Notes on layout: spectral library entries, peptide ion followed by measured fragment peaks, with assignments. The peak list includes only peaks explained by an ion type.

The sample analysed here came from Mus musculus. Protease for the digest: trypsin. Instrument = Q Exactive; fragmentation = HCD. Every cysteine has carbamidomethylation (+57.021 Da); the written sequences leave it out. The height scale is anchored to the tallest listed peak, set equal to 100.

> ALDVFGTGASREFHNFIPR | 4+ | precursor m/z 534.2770
(157.1340,62) (a2)
(175.1193,6) (y1)
(177.1023,3) (internal FG-CO)
(185.1292,18) (b2)
(187.1081,58) (internal DV-CO)
(201.1236,7) (internal LD-CO)
(205.0976,6) (internal FG)
(215.1035,13) (internal DV)
(219.1497,9) (internal VF-CO)
(229.1180,7) (internal LD)
(247.1450,3) (internal VF)
(255.1454,8) (y2-NH3)
(272.1721,6) (y2)
(300.1563,30) (b3)
(328.1884,2) (internal LDV)
(385.2554,3) (y3)
(392.2189,2) (y6++)
(465.7529,6) (y7++)
(477.5827,2) (y12+++)
(511.2664,6) (y13+++)
(530.2723,19) (y8++)
(532.3264,9) (y4)
(579.2947,30) (y15+++)
(629.3419,2) (y5-NH3)
(646.3708,20) (y5)
(650.6597,9) (y17+++)
(651.8444,3) (y10++)
(687.3588,7) (y11++)
(687.8609,8) (y11++ M+1)
(688.3538,3) (y18+++)
(715.8701,40) (y12++)
(757.8804,3) (y13-NH3++)
(766.3939,32) (y13++)
(785.8958,9) (y14-H2O++)
(786.3961,10) (y14-NH3++)
(794.9048,100) (y14++)
(859.4338,9) (y15-H2O++)
(859.9359,12) (y15-H2O++ M+1)
(868.4388,86) (y15++)
Est. probability: 0.99

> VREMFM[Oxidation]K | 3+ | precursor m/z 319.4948
(72.0817,100) (immonium V)
(74.0610,6) (y1++)
(84.0452,15) (immonium E-H2O)
(84.0816,46) (immonium K-NH3)
(102.0557,18) (immonium E)
(104.0535,27) (immonium M)
(112.0876,11) (immonium R-NH3)
(120.0814,66) (immonium F)
(129.1028,54) (y1-H2O)
(130.0869,19) (y1-NH3)
(147.1133,39) (y1)
(193.1138,8) (b3++)
(230.1504,13) (y2-CH4SO)
(239.1511,23) (b2-NH3)
(256.1769,14) (b2)
(294.1459,22) (y2)
(357.2242,16) (a3)
(377.2200,24) (y3-CH4SO)
(385.2203,49) (b3)
(397.2058,26) (y6-CH4SO++)
(417.1925,7) (internal REM)
(420.1992,8) (y6-H2O++)
(429.2064,23) (y6++)
(441.2183,32) (y3)
(488.2655,6) (a4)
(516.2635,13) (b4)
(564.2597,6) (internal REMF)
Est. probability: 0.99